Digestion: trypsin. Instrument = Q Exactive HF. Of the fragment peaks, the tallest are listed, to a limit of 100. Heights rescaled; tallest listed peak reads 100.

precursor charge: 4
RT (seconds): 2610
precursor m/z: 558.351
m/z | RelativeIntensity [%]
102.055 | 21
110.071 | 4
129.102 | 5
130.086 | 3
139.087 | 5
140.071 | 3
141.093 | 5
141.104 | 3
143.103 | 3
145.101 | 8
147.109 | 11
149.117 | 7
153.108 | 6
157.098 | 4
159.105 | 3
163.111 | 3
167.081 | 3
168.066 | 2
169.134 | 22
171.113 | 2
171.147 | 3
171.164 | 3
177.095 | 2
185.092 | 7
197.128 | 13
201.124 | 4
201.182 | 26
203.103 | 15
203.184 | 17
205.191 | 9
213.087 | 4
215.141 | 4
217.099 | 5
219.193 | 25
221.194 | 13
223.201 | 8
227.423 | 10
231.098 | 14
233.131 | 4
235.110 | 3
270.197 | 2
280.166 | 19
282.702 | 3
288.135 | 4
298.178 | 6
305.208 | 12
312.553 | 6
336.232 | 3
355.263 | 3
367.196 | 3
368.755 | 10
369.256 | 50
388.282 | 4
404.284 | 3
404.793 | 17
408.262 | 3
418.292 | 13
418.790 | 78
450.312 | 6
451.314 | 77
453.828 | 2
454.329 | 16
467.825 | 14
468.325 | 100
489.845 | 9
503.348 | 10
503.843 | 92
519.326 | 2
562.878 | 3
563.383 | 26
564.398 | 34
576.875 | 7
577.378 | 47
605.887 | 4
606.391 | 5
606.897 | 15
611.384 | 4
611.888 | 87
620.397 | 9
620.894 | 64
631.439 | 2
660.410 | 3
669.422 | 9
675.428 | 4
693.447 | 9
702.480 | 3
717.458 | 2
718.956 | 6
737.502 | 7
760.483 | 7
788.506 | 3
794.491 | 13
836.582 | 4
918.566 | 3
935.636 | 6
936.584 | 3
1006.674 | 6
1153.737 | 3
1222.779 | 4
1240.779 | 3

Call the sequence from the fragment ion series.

From precursor m/z 558.351 and charge 4+, the neutral mass comes to 2229.375 Da.

Reading the y ions from the C-terminus, with water plus a proton (19.018) as the start:
y1 451.314: +432.296 = K(+304.21)
y2 564.398: +113.084 = L/I
y3 693.447: +129.049 = E
y4 794.491: +101.044 = T
Intact peptide (MH+) less the final y ion: 1435.89 = an unresolved gap

b series, N-terminal end first, starting from the mass of a proton (1.007):
b1 737.502: +736.495 = K(+304.21) with the terminal +304.21
b2 836.582: +99.080 = V
b3 935.636: +99.054 = V
b4 1006.674: +71.038 = A
b5 1153.737: +147.063 = F
b6 1240.779: +87.042 = S

b 1240.779 plus y 794.491 differs from the neutral mass plus two protons by 196.12 = a gap (could be P + V, in either order)

Partial sequence: (itraq8)-K(itraq8)VVAFS(196.12 Da)TELK(itraq8). L = Leu or Ile.

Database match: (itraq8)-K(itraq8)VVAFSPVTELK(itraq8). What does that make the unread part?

196.12: PV, 196.121 by calculation
Calculated mass 2229.386 Da; observed 2229.375 Da.

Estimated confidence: confident, 99%
Peak identities: 102.055 imm(E) | 167.081 int. SP-H2O | 169.134 int. PV-CO | 171.113 int. VA | 185.092 int. SP | 197.128 int. PV | 203.103 int. TE-CO | 213.087 int. TE-H2O | 231.098 int. TE | 282.702 y2(2+) | 305.208 intact tag | 369.256 b1(2+) | 418.790 b2(2+) | 451.314 y1 | 468.325 b3(2+) | 503.843 b4(2+) | 564.398 y2 | 577.378 b5(2+) | 611.888 b6-H2O(2+) | 620.894 b6(2+) | 660.410 b7-H2O(2+) | 669.422 b7(2+) | 675.428 y3-H2O | 693.447 y3 | 718.956 b8(2+) | 737.502 b1 | 760.483 b9-H2O(2+) | 794.491 y4 | 836.582 b2 | 935.636 b3 | 1006.674 b4 | 1153.737 b5 | 1222.779 b6-H2O | 1240.779 b6